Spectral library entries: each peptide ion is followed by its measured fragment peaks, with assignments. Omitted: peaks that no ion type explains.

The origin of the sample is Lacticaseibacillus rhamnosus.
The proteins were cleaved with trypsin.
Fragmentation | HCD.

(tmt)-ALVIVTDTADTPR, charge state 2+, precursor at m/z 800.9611
230.171 941 whole tag
255.145 429 y2-NH3
301.207 643 b1
373.220 999 y3
414.290 387 b2
513.360 731 b3
626.442 603 b4
660.331 667 y6
725.512 521 b5
791.946 287 precursor-H2O^2+
941.590 474 b7
975.477 335 y9
1088.560 264 y10
1187.629 244 y11
1228.699 343 b10
ID confidence: 99%

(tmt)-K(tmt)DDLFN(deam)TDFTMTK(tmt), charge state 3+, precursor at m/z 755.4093
230.171 170 whole tag
351.733 151 b2^2+
376.274 100 y1
409.245 586 b3^2+
465.787 207 b4^2+
477.322 212 y2
539.321 208 b5^2+
596.836 999 b6^2+
608.364 146 y3
647.360 80 b7^2+
704.871 191 b8^2+
709.412 80 y4
778.408 107 b9^2+
817.479 82 b3
856.481 140 y5
1072.551 314 y7
1187.588 95 y8
ID confidence: 99%

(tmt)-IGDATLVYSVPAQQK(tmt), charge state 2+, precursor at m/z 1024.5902
230.170 361 whole tag
343.253 115 b1
376.277 66 y1
504.336 193 y2
515.302 412 b3
586.341 135 b4
687.389 162 b5
800.481 999 b6
899.542 329 b7
986.583 140 y7
1015.594 63 precursor-H2O^2+
1016.082 98 precursor-NH3^2+
1062.603 170 b8
1132.626 61 y8-NH3
1149.642 348 b9
1230.693 155 b10-H2O
1248.709 162 b10
1249.713 172 b10 isotope
1533.883 104 y12
ID confidence: 99%

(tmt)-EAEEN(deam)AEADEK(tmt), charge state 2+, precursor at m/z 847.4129
230.170 495 whole tag
331.217 104 a1
359.213 241 b1
376.276 258 y1
402.255 77 a2
430.249 81 b2
487.302 217 y2-H2O
505.320 482 y2
559.293 274 b3
688.336 276 b4
691.384 208 y4
803.362 999 b5
820.424 150 y5
838.402 147 precursor-H2O^2+
874.393 112 b6
891.463 854 y6
1003.436 120 b7
1006.487 221 y7
1135.541 120 y8
1189.503 326 b9
1264.568 123 y9
1335.606 183 y10
ID confidence: 99%